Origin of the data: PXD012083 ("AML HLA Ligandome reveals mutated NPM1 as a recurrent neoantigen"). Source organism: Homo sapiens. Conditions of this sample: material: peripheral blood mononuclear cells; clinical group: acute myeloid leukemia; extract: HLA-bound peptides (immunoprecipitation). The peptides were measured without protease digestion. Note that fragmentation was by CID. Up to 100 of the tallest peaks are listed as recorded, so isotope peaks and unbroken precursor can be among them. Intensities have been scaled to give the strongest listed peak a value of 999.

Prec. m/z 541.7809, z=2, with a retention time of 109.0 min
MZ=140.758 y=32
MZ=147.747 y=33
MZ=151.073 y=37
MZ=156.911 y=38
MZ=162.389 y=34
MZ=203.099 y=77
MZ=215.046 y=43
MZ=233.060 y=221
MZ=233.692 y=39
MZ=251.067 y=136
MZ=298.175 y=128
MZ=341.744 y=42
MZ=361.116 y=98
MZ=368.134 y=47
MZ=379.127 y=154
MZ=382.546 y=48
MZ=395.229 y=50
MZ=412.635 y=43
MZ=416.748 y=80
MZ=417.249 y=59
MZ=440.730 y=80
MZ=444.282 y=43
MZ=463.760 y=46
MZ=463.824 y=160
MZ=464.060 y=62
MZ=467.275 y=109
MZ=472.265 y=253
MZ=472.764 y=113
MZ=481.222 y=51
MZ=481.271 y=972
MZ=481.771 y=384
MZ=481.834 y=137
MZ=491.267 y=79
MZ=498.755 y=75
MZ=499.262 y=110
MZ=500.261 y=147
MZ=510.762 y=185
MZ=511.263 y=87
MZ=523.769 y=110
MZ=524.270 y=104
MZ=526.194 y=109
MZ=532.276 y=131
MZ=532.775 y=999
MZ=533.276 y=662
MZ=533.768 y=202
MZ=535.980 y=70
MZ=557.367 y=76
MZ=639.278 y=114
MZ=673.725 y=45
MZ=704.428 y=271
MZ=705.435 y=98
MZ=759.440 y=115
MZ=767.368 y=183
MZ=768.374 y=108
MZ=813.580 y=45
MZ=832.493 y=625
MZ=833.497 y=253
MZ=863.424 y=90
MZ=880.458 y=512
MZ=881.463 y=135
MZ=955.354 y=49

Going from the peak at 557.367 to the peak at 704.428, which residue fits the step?
Observed difference: 147.061. Matching residue: phenylalanine (F). Residue mass: 147.068.

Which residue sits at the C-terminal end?
Cysteine (C).

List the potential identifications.
TTIKLFQEC (near certain, 99%)

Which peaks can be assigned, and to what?
y2 +EC 251.067
y3 +Q 379.127
y4 +F 526.194
y5 +L 639.278
y6 +K 767.368
y7 +I 880.458
y7^2+ 440.730
y8^2+ +T 491.267
b2 +TT 203.099
b4 +IK 444.282
b5 +L 557.367
b6 +F 704.428
b7 +Q 832.493
b7^2+ 416.748
b8^2+ +E 481.271
y2-H2O 233.060
y3-H2O 361.116
y7-NH3 863.424
b3-H2O 298.175
b8-H2O^2+ 472.265
prec-H2O^2+ 532.775
b7^2+ M+1 417.249
b8-H2O^2+ M+1 472.764
b8^2+ M+1 481.771
prec-H2O^2+ M+1 533.276
b6 M+1 705.435
y6 M+1 768.374
b7 M+1 833.497
y7 M+1 881.463

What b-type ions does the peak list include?
b2, b4, b5, b6, b7 and b8.